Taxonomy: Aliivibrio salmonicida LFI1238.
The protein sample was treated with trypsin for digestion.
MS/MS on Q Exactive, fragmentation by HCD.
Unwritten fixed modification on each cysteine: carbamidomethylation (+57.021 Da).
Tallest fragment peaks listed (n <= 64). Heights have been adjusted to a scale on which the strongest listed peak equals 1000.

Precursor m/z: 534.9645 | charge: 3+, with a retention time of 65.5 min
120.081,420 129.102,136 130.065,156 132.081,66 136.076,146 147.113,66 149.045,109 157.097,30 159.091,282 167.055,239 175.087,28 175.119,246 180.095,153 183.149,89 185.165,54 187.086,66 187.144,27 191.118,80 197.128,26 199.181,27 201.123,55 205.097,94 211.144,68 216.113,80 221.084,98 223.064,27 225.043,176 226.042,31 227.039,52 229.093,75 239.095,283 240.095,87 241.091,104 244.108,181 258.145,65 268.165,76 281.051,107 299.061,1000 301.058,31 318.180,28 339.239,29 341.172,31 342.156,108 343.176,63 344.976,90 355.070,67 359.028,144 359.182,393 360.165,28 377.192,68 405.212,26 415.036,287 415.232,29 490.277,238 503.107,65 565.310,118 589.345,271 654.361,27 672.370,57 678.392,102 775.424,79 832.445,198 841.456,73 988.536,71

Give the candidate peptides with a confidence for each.
FGLSPLGVGWVIW(ox)R (fairly high)

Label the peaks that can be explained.
120.081	imm F
159.091	imm W
175.119	y1
187.086	b2-H2O
205.097	b2
258.145	internal-GLS
268.165	internal-PLG
318.180	b3
343.176	internal-VGW
359.182	y2-H2O
360.165	y2-NH3
377.192	y2
405.212	b4
415.232	internal-VIW(ox)
490.277	y3
589.345	y4
654.361	b7-H2O
672.370	b7
775.424	y5
832.445	y6
988.536	y8

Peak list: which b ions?
b2, b3, b4 and b7.

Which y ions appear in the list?
y1, y2, y3, y4, y5, y6 and y8.